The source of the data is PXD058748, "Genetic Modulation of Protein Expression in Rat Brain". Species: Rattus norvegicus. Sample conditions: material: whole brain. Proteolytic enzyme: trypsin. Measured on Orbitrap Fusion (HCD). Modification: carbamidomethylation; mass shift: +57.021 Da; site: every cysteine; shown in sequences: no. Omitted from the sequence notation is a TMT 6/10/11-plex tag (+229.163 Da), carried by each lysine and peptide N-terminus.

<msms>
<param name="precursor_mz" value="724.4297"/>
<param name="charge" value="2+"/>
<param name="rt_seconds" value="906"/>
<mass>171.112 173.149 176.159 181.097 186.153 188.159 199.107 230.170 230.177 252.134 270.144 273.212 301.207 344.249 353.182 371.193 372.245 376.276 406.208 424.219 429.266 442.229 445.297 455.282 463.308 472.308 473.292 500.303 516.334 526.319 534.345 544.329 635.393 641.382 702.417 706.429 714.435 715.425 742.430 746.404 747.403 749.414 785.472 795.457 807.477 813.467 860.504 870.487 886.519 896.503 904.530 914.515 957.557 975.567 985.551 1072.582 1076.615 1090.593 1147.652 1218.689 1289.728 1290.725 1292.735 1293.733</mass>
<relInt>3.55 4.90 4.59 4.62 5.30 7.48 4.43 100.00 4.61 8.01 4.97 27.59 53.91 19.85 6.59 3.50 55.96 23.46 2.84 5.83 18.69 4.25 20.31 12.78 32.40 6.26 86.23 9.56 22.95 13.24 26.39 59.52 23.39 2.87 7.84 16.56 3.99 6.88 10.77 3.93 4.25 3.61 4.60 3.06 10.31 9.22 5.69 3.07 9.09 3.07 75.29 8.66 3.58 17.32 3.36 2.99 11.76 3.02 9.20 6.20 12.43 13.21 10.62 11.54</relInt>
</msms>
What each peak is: 230.170: tag ion | 473.292: b3 | 904.530: y7 | 544.329: b4 | 372.245: b2 | 301.207: b1 | 463.308: y2 | 273.212: a1 | 534.345: y3 | 376.276: y1 | 635.393: y4 | 516.334: y3-H2O | 445.297: a3 | 344.249: a2 | 975.567: y8 | 706.429: y5 | 526.319: b4-H2O | 455.282: b3-H2O | 1076.615: y9 | 742.430: b6 | 807.477: y6 | 813.467: b7 | 1147.652: y10 | 886.519: y7-H2O | 914.515: b8 | 252.134: int(TAP-H2O) | 715.425: prec-H2O 2+ | 270.144: int(TAP) | 181.097: int(PT-H2O) | 785.472: a7 | 199.107: int(PT) | 442.229: int(PTATA) | 714.435: a6 | 957.557: y8-H2O | 171.112: int(PT-CO) | 371.193: int(TAPT) | 985.551: b9 | 896.503: b8-H2O | 795.457: b7-H2O | 1072.582: b10 | 641.382: b5
Proposed peptide: AATAPTATASK
ID confidence: 99%
Formula: C57[13C]8H112N14[15N]2O20
Calculated monoisotopic mass: 1446.8448 Da
Error: +0.0 ppm
Intensity explained: 84%
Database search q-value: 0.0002
Protein's organism: Rattus norvegicus
Observed mass: 1446.845 Da
Residues the ladder does not order: none